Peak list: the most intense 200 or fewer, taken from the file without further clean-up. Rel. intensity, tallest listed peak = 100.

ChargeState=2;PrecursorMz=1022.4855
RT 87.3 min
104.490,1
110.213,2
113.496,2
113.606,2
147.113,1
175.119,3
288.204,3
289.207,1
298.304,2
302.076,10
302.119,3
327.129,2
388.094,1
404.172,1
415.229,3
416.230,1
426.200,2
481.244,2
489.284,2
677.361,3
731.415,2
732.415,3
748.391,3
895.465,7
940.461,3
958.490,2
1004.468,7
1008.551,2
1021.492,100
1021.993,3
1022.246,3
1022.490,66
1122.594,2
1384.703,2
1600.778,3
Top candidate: ENTVGEEYNLFATSNSLR
Est. probability: 0.99
Modified residues: none
Chemical formula: C87H134N24O33
Monoisotopic mass: 2042.9545 Da
Mass error: +0.9 ppm
Residues whose order the peaks leave open: E1-V4, G5-Y8, T13-S14, N15-S16
Labelled peaks: 175.119: y1, 288.204: y2, 327.129: b3-H2O, 426.200: b4-H2O, 489.284: y4, 677.361: y6, 748.391: y7, 895.465: y8, 1008.551: y9, 1022.490: parent++, 1122.594: y10, 1600.778: y14

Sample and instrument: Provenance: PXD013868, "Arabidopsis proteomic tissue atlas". Species of origin: Arabidopsis thaliana. Conditions of this sample: strain: Columbia-0; genotype: wild type. Proteolysis was carried out with trypsin. Tandem mass spectra were obtained on Q Exactive HF by means of HCD fragmentation.